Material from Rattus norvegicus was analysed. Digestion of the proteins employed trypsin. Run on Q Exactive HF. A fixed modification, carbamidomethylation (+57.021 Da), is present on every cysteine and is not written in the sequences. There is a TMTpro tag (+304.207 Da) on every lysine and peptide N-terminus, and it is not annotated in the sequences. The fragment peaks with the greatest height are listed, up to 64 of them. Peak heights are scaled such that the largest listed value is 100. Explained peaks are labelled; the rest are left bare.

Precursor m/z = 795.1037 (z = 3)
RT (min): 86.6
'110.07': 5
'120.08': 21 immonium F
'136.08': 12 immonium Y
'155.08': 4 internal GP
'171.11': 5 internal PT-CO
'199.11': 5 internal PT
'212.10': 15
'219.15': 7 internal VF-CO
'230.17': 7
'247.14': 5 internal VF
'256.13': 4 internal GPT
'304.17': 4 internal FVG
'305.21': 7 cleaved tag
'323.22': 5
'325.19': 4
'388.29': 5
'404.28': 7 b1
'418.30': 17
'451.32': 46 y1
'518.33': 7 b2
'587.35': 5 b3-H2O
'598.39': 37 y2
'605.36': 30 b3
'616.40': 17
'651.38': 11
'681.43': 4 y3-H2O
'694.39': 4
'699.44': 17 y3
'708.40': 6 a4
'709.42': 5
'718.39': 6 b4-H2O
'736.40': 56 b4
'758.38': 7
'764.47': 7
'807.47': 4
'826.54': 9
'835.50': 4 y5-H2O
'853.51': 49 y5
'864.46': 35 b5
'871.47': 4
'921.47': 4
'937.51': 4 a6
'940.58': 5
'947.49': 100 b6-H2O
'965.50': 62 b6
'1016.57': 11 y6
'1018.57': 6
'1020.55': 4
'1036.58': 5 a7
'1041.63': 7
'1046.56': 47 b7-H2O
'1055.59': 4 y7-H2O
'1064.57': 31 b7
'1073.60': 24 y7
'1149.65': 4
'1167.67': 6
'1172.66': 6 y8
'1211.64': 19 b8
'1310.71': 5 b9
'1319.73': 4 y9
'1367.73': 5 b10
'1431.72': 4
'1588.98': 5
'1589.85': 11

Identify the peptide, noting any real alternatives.
VNSMQTVFVGYGPTFK [0.99]

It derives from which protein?
Autotaxin (Enpp2, Q64610), residues 480 to 495.

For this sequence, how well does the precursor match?
Theoretical m/z = 795.1040, thus error = -0.4 ppm.

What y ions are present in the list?
y1, y2, y3, y5, y6, y7, y8 and y9.

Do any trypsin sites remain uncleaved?
None.